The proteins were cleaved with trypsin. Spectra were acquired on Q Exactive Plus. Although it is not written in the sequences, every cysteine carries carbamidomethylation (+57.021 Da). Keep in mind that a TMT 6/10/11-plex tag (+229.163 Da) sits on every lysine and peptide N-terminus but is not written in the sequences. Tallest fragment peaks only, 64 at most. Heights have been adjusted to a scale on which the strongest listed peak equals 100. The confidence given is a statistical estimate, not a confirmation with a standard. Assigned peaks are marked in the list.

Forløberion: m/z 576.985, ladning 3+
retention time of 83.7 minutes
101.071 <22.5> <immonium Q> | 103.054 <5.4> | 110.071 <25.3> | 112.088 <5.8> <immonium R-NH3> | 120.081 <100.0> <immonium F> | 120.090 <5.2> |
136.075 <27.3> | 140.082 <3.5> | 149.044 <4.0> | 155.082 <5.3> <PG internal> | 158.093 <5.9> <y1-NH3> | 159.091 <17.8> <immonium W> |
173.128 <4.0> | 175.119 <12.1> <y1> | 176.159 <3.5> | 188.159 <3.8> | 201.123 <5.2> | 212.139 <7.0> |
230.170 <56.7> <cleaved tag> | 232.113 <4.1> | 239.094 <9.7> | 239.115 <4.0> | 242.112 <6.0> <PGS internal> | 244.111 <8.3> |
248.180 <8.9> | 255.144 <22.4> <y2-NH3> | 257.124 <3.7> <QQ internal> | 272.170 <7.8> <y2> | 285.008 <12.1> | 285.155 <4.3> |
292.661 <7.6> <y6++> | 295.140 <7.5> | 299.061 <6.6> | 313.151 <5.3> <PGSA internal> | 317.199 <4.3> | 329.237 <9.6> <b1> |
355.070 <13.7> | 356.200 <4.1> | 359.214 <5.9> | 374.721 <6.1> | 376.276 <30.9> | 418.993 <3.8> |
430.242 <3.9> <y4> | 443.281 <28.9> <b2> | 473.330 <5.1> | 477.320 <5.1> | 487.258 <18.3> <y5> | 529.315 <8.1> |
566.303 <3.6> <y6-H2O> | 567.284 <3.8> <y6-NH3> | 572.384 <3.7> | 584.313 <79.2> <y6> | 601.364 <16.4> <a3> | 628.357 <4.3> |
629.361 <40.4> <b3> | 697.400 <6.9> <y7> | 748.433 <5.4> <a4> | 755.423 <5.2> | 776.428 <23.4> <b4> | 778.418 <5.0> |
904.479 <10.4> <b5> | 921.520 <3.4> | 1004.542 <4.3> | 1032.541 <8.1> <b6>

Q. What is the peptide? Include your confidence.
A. VNWFQQIPGSAPR
How sure: very high, 99%

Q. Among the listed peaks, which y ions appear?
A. y1, y2, y4, y5, y6 and y7.

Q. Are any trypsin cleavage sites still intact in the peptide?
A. No missed sites.